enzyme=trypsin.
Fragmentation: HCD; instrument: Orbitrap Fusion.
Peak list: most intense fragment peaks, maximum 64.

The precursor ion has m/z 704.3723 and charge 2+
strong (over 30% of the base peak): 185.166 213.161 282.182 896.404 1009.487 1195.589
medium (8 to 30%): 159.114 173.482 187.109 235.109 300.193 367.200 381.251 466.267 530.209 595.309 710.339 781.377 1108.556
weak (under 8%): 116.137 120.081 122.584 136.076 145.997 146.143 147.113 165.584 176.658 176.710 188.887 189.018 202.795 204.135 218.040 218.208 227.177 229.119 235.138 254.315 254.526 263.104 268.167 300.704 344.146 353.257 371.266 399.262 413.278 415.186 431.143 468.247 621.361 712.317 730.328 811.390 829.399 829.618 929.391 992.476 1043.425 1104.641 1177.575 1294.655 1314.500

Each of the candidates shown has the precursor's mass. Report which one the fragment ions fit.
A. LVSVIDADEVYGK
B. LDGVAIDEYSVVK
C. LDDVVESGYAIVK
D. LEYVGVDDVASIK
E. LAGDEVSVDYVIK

(A)

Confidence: 99%
Fragment matches: 136.08 = imm(Y), 147.11 = y1, 185.17 = a2, 187.11 = y2-NH3, 204.14 = y2, 213.16 = b2, 229.12 = internal ID, 282.18 = b3-H2O, 300.19 = b3, 344.15 = internal DEV, 367.20 = y3, 371.27 = a4, 381.25 = b4-H2O, 399.26 = b4, 415.19 = internal IDAD, 431.14 = internal DADE, 466.27 = y4, 595.31 = y5, 710.34 = y6, 781.38 = y7, 896.40 = y8, 1009.49 = y9, 1108.56 = y10, 1177.58 = y11-H2O, 1195.59 = y11, 1294.66 = y12